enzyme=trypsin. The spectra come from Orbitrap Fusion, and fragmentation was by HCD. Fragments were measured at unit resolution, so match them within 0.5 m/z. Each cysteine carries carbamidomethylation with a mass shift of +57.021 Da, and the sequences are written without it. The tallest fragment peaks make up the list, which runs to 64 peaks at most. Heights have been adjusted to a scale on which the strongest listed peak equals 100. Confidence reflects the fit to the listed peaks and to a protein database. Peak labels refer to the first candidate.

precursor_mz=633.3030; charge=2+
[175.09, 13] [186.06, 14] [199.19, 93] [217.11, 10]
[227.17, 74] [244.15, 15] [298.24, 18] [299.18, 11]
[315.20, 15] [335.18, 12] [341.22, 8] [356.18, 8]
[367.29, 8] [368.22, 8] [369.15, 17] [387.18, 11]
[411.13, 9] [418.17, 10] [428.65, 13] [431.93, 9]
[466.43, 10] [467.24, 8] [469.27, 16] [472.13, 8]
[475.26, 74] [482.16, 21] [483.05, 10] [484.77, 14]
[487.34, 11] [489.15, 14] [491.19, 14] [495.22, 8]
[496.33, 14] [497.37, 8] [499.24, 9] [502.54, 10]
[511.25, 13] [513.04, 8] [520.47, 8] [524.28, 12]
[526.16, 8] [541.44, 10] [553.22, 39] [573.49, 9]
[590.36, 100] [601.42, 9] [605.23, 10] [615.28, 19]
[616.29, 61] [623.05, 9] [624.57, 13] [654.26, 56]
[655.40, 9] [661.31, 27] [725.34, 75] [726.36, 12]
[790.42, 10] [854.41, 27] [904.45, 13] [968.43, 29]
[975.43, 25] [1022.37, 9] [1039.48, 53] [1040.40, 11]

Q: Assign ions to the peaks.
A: y1 = 175.09 | a2 = 199.19 | b2 = 227.17 | b3 = 298.24 | y2 = 335.18 | y3 = 482.16 | y8²⁺ = 484.77 | y9²⁺ = 520.47 | b5-NH3 = 524.28 | b5 = 541.44 | y4 = 553.22 | precursor-H2O²⁺ = 624.57 | y5 = 654.26 | y5 13C = 655.40 | y6 = 725.34 | y6 13C = 726.36 | y7 = 854.41 | y8 = 968.43 | y9 = 1039.48 | y9 13C = 1040.40

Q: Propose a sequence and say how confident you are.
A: ILANEATAM[Oxidation]CR, probability 99%